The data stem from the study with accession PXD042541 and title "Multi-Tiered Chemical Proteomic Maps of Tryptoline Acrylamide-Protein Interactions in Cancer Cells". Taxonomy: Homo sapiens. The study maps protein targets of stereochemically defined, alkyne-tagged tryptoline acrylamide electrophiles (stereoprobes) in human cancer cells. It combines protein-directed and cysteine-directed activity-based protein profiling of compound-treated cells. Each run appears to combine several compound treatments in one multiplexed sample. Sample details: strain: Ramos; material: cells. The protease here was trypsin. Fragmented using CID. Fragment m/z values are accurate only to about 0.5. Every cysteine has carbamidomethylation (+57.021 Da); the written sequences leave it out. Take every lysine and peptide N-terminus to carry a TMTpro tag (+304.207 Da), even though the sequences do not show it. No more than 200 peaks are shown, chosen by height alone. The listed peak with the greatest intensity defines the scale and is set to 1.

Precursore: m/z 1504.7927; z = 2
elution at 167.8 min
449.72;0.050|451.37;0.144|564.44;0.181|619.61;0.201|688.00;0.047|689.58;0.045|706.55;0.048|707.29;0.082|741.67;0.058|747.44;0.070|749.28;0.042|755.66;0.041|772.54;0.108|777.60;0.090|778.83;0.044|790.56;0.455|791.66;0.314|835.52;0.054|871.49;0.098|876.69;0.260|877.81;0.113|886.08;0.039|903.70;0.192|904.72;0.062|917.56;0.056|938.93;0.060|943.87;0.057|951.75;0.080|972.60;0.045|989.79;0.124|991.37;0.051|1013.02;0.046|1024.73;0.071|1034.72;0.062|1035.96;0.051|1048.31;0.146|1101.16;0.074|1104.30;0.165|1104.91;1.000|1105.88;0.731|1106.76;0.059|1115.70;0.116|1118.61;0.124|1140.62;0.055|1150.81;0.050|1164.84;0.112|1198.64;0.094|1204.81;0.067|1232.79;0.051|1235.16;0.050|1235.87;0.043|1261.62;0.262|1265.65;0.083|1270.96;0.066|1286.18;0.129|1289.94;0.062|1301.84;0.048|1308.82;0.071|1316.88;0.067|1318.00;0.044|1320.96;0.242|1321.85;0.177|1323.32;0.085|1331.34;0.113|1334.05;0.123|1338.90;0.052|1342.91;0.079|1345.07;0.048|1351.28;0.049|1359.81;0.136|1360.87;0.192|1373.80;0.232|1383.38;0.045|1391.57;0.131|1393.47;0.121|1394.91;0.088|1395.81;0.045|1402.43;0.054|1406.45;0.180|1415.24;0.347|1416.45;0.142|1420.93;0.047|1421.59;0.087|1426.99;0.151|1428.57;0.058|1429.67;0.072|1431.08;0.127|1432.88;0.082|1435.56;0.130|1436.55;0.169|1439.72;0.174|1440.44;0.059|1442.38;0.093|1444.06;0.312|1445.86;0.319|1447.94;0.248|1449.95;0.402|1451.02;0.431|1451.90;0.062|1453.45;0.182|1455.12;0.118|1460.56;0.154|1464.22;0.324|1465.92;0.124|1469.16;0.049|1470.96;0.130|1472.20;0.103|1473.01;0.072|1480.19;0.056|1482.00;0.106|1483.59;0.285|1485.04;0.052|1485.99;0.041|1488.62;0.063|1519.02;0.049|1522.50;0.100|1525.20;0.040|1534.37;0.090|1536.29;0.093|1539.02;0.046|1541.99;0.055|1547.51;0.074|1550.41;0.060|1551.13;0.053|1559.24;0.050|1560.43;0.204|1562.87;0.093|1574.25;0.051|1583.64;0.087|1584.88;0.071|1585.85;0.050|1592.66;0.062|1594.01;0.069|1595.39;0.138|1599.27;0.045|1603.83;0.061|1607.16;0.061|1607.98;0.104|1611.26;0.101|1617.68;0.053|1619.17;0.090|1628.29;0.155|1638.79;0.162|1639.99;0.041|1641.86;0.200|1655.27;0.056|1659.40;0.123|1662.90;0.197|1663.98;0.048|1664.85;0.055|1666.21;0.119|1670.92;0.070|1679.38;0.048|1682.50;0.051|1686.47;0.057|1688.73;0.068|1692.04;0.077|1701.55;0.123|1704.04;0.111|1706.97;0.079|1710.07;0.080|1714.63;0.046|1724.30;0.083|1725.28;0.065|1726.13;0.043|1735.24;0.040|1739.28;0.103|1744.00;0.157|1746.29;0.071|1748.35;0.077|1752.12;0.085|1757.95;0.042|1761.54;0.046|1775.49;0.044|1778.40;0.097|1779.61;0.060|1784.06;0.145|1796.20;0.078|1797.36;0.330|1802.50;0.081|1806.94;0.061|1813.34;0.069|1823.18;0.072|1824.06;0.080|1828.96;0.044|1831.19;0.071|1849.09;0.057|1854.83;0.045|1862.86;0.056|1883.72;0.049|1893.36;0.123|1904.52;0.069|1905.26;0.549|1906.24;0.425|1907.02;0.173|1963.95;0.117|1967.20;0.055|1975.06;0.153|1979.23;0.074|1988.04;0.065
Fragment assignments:
mz,ion
451.37,y(1)
564.44,y(2)
790.56,y(4)
903.70,y(5)
1034.72,y(6)
1420.93,y(9)
1905.26,y(13)
619.61,b(4)
706.55,b(5)
777.60,b(6)
876.69,b(7)
989.79,b(8)
1104.91,b(9)
1975.06,b(16)
877.81,b(7) 13C
1906.24,y(13) 13C
Candidate: TAAASAVLDPEEEWEAMLPELK
Conf.: 99%
Precursor mass error: -0.0 ppm; Bond coverage: 12 of 21; Protein: Condensin complex subunit 1 (NCAPD2, Q15021); Residues: 466-487; Taxon: Homo sapiens; Precursor neutral mass: 3007.571 Da